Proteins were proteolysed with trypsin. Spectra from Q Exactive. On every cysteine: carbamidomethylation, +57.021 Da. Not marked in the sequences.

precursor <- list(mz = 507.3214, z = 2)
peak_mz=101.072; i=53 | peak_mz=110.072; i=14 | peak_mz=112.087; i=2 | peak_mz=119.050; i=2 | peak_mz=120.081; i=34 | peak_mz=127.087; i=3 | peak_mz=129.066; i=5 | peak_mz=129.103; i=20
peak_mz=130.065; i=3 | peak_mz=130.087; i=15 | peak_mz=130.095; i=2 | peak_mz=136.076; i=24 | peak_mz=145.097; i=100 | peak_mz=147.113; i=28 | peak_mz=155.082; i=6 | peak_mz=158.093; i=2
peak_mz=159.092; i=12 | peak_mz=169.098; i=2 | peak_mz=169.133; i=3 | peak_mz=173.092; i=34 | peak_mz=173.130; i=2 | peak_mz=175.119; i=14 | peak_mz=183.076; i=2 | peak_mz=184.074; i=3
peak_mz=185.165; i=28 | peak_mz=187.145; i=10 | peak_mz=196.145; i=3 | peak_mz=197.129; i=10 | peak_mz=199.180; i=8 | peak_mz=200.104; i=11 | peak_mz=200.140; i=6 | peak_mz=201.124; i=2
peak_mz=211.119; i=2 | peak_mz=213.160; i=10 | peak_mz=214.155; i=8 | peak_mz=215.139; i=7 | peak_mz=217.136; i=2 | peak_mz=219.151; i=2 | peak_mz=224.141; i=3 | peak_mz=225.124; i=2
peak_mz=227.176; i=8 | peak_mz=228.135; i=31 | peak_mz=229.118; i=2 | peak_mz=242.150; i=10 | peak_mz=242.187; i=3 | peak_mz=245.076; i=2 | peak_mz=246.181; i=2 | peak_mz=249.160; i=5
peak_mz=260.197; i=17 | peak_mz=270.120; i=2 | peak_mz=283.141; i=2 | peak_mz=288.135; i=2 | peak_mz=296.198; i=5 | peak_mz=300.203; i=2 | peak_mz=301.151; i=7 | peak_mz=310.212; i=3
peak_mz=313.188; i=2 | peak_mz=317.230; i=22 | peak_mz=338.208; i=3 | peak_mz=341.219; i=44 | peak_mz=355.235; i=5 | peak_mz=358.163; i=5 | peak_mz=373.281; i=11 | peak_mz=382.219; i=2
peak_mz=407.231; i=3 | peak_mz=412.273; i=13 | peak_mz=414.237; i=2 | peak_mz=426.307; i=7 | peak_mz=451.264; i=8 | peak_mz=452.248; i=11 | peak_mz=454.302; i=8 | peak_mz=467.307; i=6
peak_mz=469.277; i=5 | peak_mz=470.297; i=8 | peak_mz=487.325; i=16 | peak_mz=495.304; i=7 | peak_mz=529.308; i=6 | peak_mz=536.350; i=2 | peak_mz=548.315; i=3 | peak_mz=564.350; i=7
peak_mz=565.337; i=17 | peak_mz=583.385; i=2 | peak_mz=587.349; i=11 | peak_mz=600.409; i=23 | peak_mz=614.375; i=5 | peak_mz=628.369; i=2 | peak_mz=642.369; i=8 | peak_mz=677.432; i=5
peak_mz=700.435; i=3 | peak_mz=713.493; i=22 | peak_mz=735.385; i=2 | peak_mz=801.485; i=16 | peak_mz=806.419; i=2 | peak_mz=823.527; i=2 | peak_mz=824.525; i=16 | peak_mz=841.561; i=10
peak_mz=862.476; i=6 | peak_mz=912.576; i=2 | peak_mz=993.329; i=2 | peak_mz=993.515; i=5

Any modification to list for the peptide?
Negative.

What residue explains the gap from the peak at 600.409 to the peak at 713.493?
Measured gap 113.084 versus residue mass 113.084: a match to leucine or isoleucine (L/I).

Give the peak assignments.
a2: 145.10
Q immonium: 101.07
internal LLN: 341.22
b2: 173.09
y1: 147.11
y5: 600.41
y6: 713.49
y1-H2O: 129.10
y2: 260.20
y7-NH3: 824.53
y4: 487.33
y1-NH3: 130.09
y3: 373.28
internal LLNL: 454.30
y4-NH3: 470.30
b3: 301.15
b2-H2O: 155.08
internal QLLN: 469.28
internal QLL: 355.24
y2-H2O: 242.19
b3-H2O: 283.14
y5-NH3: 583.39
b4: 414.24
internal AQL: 313.19

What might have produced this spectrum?
1. TAQLLNLLK (confidence 99%)

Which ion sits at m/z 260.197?
The ion y2 gives the peak at m/z 260.197; it corresponds to the last 2 residues (LK), charge 1+.

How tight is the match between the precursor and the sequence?
theoretical_mz=507.3213; error=+0.2 ppm.

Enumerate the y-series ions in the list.
y1, y2, y3, y4, y5 and y6.

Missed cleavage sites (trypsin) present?
None.